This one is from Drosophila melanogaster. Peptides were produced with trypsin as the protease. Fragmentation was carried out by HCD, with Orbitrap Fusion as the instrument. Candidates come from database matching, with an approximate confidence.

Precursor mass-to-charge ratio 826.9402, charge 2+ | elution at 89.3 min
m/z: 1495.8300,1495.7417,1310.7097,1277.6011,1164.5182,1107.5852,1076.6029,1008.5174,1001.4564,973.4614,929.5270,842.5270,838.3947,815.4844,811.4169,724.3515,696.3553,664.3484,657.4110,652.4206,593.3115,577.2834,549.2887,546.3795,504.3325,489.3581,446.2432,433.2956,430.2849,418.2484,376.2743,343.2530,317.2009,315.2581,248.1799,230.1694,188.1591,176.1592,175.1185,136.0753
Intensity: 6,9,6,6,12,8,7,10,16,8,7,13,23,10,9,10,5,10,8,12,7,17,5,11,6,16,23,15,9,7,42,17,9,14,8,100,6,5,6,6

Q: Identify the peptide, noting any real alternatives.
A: [TMT6plex]-SEMFNYYLK[TMT6plex]
Chance of being right: 99%

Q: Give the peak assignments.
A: y1 = 376.2743 | y2 = 489.3581 | y3 = 652.4206 | y4 = 815.4844 | y5 = 929.5270 | y6 = 1076.6029 | b1 = 317.2009 | b2 = 446.2432 | b3 = 577.2834 | b4 = 724.3515 | b5 = 838.3947 | b6 = 1001.4564 | b7 = 1164.5182 | b8 = 1277.6011 | a2 = 418.2484 | a3 = 549.2887 | a4 = 696.3553 | a6 = 973.4614 | Imm-Y = 136.0753 | tag ion = 230.1694
Likely co-fragmented peptide: [TMT6plex]-ISFSTNEVLGK[TMT6plex] (2+, m/z 826.98): b2 = 430.2849 | y2 = 433.2956 | y3 = 546.3795 | b7 = 1008.5174 | b8 = 1107.5852 | y10 = 1310.7097